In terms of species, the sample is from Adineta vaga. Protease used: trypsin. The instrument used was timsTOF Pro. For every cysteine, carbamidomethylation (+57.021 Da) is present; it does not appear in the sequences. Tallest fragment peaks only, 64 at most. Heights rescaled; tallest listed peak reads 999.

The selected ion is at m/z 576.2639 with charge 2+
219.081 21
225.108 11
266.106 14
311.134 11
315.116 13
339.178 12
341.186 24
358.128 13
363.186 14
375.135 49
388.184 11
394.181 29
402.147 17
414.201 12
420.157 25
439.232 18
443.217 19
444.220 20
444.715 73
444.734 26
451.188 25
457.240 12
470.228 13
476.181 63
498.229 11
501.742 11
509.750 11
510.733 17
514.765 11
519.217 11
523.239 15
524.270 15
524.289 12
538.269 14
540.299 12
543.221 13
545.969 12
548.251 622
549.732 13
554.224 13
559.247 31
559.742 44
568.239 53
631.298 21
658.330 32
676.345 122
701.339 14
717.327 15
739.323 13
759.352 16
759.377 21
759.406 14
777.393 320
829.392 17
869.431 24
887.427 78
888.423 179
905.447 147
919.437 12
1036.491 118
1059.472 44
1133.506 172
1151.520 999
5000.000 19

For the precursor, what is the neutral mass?
1150.513 Da; that is (m/z − 1.00728) times 2.

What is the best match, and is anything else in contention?
DMQTKPGCSK (99%)

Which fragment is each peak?
a2 = 219.08, b3 = 375.14, y3 = 394.18, internal PGCS = 402.15, y8-18^2 = 444.22, y8-17^2 = 444.72, b8-17^2 = 451.19, b4 = 476.18, y9-18^2 = 509.75, y5 = 548.25, y6-18 = 658.33, y6 = 676.35, b6 = 701.34, y7-18 = 759.38, y7 = 777.39, y8-17 = 888.42, y8 = 905.45, y9 = 1036.49, precursor = 1151.52

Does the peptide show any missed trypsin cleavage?
No, none.

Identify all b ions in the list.
b3, b4 and b6.